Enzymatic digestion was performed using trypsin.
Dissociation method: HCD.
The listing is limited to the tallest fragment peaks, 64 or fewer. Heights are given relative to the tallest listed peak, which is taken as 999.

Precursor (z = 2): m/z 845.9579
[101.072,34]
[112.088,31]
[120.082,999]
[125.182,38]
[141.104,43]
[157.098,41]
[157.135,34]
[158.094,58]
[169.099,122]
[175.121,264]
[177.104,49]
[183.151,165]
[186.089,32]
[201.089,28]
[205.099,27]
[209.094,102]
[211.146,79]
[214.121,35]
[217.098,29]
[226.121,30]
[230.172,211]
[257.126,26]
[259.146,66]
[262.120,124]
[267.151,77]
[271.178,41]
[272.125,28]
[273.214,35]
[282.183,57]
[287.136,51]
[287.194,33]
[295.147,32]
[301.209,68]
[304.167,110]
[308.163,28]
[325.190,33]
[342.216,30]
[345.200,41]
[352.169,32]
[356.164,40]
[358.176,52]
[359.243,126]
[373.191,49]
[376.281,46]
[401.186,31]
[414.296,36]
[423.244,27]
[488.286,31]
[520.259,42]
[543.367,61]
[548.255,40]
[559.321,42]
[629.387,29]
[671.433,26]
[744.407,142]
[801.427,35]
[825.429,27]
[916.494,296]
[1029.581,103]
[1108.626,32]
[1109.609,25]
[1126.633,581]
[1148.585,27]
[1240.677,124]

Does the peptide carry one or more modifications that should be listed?
Modifications to report: none.

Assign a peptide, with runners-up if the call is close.
VGFFNPIATGQAEALR
Confidence in the match: firm, 99%

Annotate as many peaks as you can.
imm F 120.082; y11 1126.633; y9 916.494; y1 175.121; int. PI-CO 183.151; y7 744.407; y3 359.243; int. FN 262.120; y12 1240.677; b3 304.167; y10 1029.581; int. PI 211.146; int. FF-CO 267.151; y1-NH3 158.094; int. PIA 282.183; int. ATGQ 358.176; int. TGQ 287.136; int. GF-CO 177.104; y5 559.321; b2 157.098; y2-NH3 271.178; b5-NH3 548.255; imm Q 101.072; int. NPI 325.190; int. GQ 186.089; int. FF 295.147; int. GFF 352.169; y11-H2O 1108.626; imm R-NH3 112.088; y4 488.286; y3-NH3 342.216; int. AE 201.089; int. AEA 272.125; int. GF 205.099; int. GQA 257.126; y11-NH3 1109.609

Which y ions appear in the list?
y1, y3, y4, y5, y7, y9, y10, y11 and y12.

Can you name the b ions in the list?
b2 and b3.

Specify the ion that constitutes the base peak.
Ion: imm F. m/z: 120.082. Corresponds to the immonium ion of phenylalanine.